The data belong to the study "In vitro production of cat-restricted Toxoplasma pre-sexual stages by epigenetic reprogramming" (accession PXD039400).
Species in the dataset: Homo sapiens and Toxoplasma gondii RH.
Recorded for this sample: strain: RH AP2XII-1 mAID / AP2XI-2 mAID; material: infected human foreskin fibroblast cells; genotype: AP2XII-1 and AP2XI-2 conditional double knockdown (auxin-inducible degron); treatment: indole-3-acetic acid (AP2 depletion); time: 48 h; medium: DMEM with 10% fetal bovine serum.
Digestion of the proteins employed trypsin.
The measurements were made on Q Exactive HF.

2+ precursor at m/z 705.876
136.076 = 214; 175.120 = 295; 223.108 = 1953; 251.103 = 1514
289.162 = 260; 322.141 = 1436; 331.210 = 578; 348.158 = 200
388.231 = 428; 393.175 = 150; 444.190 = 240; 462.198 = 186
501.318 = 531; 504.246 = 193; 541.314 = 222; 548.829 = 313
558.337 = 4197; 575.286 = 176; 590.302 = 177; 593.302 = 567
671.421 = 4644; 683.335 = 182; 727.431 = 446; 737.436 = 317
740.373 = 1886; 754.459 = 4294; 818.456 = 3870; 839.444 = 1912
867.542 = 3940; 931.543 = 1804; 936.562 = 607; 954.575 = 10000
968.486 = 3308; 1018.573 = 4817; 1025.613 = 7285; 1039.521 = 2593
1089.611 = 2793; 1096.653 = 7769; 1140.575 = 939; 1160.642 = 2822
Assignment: SYAASLM(ox)IGLVNR
Match confidence: 0.99
Modifications: oxidation on M7; Molecular formula: C61H103N17O19S; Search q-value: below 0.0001; From protein: Phosphorylase family protein (BN1205_094720, A0A0F7V4E5); Residues: 249-261; Organism: Toxoplasma gondii; Precursor neutral mass: 1409.737 Da
Annotation:
immonium Y 136.076
y(1) 175.120
a(2) 223.108
b(2) 251.103
y(2) 289.162
b(3) 322.141
internal-SLM(ox) 348.158
y(3) 388.231
b(4) 393.175
b(5)-H2O 462.198
y(4) 501.318
y(5)-NH3 541.314
y(5) 558.337
b(6)-H2O 575.286
y(6) 671.421
y(7)-CH4SO 754.459
y(7) 818.456
y(8)-CH4SO 867.542
y(8) 931.543
y(9)-CH4SO 954.575
y(9) 1018.573
y(10)-CH4SO 1025.613
y(10) 1089.611
y(11)-CH4SO 1096.653
y(11) 1160.642